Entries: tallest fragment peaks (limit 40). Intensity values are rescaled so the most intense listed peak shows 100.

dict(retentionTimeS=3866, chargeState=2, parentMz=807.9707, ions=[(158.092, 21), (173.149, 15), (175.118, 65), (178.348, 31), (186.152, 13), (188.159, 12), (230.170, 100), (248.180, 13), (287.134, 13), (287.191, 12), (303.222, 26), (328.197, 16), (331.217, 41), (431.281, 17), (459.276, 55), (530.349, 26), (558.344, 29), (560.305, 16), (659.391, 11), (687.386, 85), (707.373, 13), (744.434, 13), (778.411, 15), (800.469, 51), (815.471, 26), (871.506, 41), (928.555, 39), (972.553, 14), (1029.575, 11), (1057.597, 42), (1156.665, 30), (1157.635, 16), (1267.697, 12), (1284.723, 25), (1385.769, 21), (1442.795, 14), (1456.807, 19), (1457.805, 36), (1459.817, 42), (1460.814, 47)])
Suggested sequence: (+229.16)-TQVELATGQLGLR
Certainty: very high, 99%
Modifications: a TMT 6/10/11-plex tag on the N-terminus; Cleavages seen: 10 of 12; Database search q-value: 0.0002; Species: Homo sapiens
Peak identities: y1 +R 175.118 | y7 744.434 | y8 +A 815.471 | y9 +L 928.555 | y10 +E 1057.597 | y11 +V 1156.665 | y12 +Q 1284.723 | b1 +(+229.16)-T 331.217 | b2 +Q 459.276 | b3 +V 558.344 | b4 +E 687.386 | b5 +L 800.469 | b6 +A 871.506 | b7 +T 972.553 | b8 +G 1029.575 | b9 +Q 1157.635 | y1-NH3 158.092 | y3-NH3 328.197 | y12-NH3 1267.697 | a1 303.222 | a2 431.281 | a3 530.349 | a4 659.391 | internal-TGQ 287.134 | intact tag 230.170

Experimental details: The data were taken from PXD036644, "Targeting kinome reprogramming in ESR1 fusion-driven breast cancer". Species listed for the study: Homo sapiens and Mus musculus. Experimental condition: material: patient-derived xenograft tumor; clinical group: ER-positive breast cancer; fraction: 04. Proteins were digested with trypsin. Run on LTQ Orbitrap, fragmented with HCD.